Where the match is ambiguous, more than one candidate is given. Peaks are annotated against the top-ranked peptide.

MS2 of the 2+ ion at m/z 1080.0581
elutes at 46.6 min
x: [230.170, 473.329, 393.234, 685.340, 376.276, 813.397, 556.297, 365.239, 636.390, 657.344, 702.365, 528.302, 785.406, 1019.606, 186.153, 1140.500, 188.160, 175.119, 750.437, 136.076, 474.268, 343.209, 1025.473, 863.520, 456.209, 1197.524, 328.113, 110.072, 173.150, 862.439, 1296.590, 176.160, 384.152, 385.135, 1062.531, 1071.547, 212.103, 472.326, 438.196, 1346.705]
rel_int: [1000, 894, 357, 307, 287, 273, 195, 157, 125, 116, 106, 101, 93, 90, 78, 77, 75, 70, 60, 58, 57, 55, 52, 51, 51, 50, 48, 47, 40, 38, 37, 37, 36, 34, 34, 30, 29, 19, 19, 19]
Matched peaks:
376.276	y1
473.329	y2
636.390	y3
750.437	y4
863.520	y5
1019.606	y7
1346.705	y10
393.234	b1
556.297	b2
685.340	b3
813.397	b4
1025.473	b6
1140.500	b7
1197.524	b8
1296.590	b9
365.239	a1
528.302	a2
657.344	a3
785.406	a4
1071.547	precursor-NH3(2+)
328.113	int. PDN[Deamidated]
385.135	int. PDN[Deamidated]G
136.076	Imm-Y
230.170	intact tag
Candidates, best first:
1. [TMT6plex]-YYEQPDN[Deamidated]GVLNYPK[TMT6plex]	99%
Monoisotopic mass: 2158.0988 Da
Intensity explained: 85%
Bonds covered: 12 of 13
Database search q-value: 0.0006
Protein match: Sodium/potassium-transporting ATPase subunit beta-2 (Atp1b2, P14231)
Taxon: Mus musculus
Neutral mass: 2158.102 Da

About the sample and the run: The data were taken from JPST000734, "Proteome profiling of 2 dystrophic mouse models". Taxon: Mus musculus. Conditions of this sample: strain: C57BL/6 background; material: tibialis anterior muscle; health: mixed: healthy and Duchenne muscular dystrophy models; time: 80 weeks of age; multiplexed genotypes: wild type, mdx, mdx52 (3 mice each); fraction: IEF fraction 18. Proteins were cut into peptides with trypsin. The measurements used Q Exactive as the mass spectrometer and HCD for fragmentation.